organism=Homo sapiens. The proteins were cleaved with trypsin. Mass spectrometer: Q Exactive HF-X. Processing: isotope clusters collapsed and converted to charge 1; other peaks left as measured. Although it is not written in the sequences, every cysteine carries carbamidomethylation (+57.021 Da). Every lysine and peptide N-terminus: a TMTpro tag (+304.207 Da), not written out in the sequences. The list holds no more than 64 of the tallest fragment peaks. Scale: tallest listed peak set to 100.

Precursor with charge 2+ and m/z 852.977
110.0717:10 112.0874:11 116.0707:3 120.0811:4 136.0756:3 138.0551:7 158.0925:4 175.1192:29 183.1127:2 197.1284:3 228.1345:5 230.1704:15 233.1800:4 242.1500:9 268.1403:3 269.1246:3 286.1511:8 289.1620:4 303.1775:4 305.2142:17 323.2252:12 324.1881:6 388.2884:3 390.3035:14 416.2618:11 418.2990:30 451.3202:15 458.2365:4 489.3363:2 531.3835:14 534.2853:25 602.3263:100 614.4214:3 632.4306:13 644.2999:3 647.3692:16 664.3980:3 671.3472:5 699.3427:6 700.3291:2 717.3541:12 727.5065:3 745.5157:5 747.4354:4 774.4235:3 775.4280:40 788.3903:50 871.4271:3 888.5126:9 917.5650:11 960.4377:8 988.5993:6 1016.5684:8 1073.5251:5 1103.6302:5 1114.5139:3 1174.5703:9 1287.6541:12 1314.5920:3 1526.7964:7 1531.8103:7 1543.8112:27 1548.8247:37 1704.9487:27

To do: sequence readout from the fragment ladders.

Given a precursor m/z of 852.977 and a charge of 2+, the neutral mass equals 1703.939 Da.

The y series is read from the C-terminus and starts from water plus a proton (19.018):
y1 175.1192: +156.1014 = R
y2 303.1775: +128.0583 = Q
y3 416.2618: +113.0843 = L/I
y? 602.3263: +186.0645 = a gap that fits W, or A + D, or E + G (order open)
y? 717.3541: +115.0278 = tentatively D
y? 788.3903: +71.0362 = A
y? 960.4377: +172.0474 = a gap that fits D + G (order open)
y? 1073.5251: +113.0874 = L/I
y? 1174.5703: +101.0452 = T
y? 1287.6541: +113.0838 = L/I
What is left from the last y ion to MH+: 417.29 = L/I with the terminal +304.21

Starting from a proton (1.007), the b series reads from the N-terminus:
b1 418.2990: +417.2917 = L/I with the terminal +304.21
b2 531.3835: +113.0845 = L/I
b3 632.4306: +101.0471 = T
b4 745.5157: +113.0851 = L/I
b6 917.5650: +172.0493 = a gap that fits D + G (order open)
b7 988.5993: +71.0343 = A
b8 1103.6302: +115.0309 = tentatively D

The steps fix LLTL(172.0493 Da)A(115.0309 Da)(186.0645 Da)LQR, where a mass stands for residues that they leave open. Mass does not tell L from I, so L stands for either.

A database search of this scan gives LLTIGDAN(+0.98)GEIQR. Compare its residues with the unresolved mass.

- GD: calculated 172.048, observed 172.0493
- N(+0.98): calculated 115.027, observed 115.0309
- GE: calculated 186.064, observed 186.0645
Its calculated mass is 1703.938 Da, and the precursor gives 1703.939.

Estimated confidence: 0.99
Annotated peaks:
175.12  y1
303.18  y2
416.26  y3
602.33  y5
717.35  y6
788.39  y7
960.44  y9
1073.53  y10
1174.57  y11
1287.65  y12
418.30  b1
531.38  b2
632.43  b3
745.52  b4
917.57  b6
988.60  b7
1103.63  b8
158.09  y1-NH3
286.15  y2-NH3
699.34  y6-H2O
700.33  y6-NH3
614.42  b3-H2O
727.51  b4-H2O
390.30  a1
1704.95  parent
242.15  int IQ
112.09  imm. R-NH3
305.21  whole tag